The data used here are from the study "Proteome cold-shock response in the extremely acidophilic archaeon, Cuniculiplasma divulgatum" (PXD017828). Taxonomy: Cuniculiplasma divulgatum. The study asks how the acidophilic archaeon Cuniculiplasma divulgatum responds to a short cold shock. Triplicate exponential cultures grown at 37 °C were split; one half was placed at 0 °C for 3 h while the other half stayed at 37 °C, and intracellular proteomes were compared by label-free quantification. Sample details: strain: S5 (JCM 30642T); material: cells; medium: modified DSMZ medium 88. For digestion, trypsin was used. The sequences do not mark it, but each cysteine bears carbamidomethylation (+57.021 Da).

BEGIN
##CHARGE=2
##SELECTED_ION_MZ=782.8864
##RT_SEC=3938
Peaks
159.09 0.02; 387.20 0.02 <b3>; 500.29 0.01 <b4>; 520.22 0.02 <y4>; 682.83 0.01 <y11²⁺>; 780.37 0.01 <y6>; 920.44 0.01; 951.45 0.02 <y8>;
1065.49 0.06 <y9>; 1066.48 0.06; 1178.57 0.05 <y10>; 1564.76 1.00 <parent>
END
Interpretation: LSWLNGNFIDEEK, fairly confident
Calculated mass: 1563.7569 Da | Share of listed intensity explained: 93% | Backbone bonds with an ion: 6 of 12 | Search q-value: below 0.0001 | From protein: Branched-chain-amino-acid aminotransferase (ilvE, A0A1R4A9J4) | Residues: 6-18 | Observed mass: 1563.758 Da | Order not fixed by the main ion series: L1-S2, G6-N7, F8-I9, D10-K13